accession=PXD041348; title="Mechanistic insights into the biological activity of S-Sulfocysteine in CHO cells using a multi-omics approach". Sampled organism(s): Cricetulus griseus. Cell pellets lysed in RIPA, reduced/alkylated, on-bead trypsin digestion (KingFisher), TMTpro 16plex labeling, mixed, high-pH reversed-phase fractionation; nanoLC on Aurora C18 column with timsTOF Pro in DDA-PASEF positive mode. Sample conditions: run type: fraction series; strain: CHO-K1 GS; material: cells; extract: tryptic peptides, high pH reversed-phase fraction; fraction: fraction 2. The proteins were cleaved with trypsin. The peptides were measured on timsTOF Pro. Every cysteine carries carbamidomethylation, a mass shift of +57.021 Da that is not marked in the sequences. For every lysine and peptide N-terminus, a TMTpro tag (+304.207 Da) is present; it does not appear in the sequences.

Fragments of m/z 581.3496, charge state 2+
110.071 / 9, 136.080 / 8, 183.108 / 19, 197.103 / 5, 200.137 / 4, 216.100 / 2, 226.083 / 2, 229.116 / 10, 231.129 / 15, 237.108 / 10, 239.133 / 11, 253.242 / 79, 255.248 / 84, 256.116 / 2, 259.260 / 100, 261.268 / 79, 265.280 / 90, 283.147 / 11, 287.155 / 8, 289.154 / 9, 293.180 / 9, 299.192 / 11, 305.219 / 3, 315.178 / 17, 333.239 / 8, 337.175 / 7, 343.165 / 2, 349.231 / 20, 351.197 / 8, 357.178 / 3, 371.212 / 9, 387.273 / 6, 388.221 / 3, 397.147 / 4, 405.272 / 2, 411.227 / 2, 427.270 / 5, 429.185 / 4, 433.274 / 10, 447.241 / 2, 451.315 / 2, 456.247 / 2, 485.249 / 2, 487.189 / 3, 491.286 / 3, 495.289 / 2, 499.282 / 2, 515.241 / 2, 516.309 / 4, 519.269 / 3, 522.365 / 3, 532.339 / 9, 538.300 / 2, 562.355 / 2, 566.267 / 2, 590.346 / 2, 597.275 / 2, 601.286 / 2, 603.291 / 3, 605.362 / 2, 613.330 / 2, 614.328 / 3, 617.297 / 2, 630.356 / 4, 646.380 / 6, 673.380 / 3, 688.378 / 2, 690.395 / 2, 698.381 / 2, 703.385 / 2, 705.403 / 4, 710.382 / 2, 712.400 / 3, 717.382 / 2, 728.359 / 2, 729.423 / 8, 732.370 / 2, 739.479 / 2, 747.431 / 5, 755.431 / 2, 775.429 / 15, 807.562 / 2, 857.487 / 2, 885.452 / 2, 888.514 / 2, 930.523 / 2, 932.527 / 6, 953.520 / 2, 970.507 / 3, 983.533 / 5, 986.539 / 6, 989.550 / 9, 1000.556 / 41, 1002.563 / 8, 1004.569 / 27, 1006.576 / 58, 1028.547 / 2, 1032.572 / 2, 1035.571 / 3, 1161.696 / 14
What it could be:
1. QVNELVR (strong, 90%)
Mods: only the fixed ones | Formula: C44[13C]7H89N13[15N]2O15 | Calculated monoisotopic mass: 1160.6838 Da | Precursor error: +0.7 ppm | Explained intensity: 9% | Bonds covered: 5 of 6 | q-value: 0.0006 | Observed mass: 1160.685 Da | Order not fixed by the main ion series: V6-R7
Peak labels:
* 387.273 = y3
* 405.272 = a1
* 433.274 = b1
* 499.282 = y4-NH3
* 516.309 = y4
* 532.339 = b2
* 613.330 = y5-NH3
* 630.356 = y5
* 646.380 = b3
* 712.400 = y6-NH3
* 729.423 = y6
* 747.431 = a4
* 775.429 = b4
* 888.514 = b5
* 1161.696 = parent